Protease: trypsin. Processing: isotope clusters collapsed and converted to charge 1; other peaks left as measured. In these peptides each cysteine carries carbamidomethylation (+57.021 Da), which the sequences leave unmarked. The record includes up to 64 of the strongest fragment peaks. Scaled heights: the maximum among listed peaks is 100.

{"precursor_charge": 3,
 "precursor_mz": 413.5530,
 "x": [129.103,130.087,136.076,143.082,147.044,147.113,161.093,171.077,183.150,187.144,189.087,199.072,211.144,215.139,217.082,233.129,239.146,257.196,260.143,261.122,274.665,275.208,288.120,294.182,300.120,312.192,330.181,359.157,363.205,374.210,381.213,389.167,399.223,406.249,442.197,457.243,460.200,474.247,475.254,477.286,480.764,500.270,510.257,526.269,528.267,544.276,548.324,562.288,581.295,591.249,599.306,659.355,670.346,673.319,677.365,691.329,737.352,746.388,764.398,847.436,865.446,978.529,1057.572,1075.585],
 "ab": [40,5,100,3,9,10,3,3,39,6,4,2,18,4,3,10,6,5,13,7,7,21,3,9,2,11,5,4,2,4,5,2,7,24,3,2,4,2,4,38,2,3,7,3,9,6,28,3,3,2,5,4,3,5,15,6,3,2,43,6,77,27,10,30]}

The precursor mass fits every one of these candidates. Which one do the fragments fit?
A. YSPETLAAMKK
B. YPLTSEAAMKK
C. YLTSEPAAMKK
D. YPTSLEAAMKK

Choose B, YPLTSEAAMKK.

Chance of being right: 99%
Explained peaks: 129.103 [y_1-18], 130.087 [y_1-17], 136.076 [Y immonium], 143.082 [internal AA], 147.113 [y_1], 161.093 [internal TS-28], 171.077 [internal TS-18], 183.150 [internal PL-28], 187.144 [internal LT-28], 189.087 [internal TS], 199.072 [internal SE-18], 211.144 [internal PL], 215.139 [internal LT], 217.082 [internal SE], 233.129 [a_2], 239.146 [y_4^2+], 257.196 [y_2-18], 260.143 [internal MK], 261.122 [b_2], 274.665 [y_5^2+], 275.208 [y_2], 288.120 [internal SEA], 294.182 [internal PLT-18], 312.192 [internal PLT], 330.181 [y_6-18^2+], 359.157 [internal SEAA], 374.210 [b_3], 389.167 [internal TSEA], 399.223 [internal PLTS], 406.249 [y_3], 457.243 [b_4-18], 475.254 [b_4], 477.286 [y_4], 480.764 [y_9-18^2+], 528.267 [internal PLTSE], 544.276 [b_5-18], 548.324 [y_5], 562.288 [b_5], 599.306 [internal PLTSEA], 659.355 [y_6-18], 673.319 [b_6-18], 677.365 [y_6], 691.329 [b_6], 746.388 [y_7-18], 764.398 [y_7], 847.436 [y_8-18], 865.446 [y_8], 978.529 [y_9], 1057.572 [y_10-18], 1075.585 [y_10]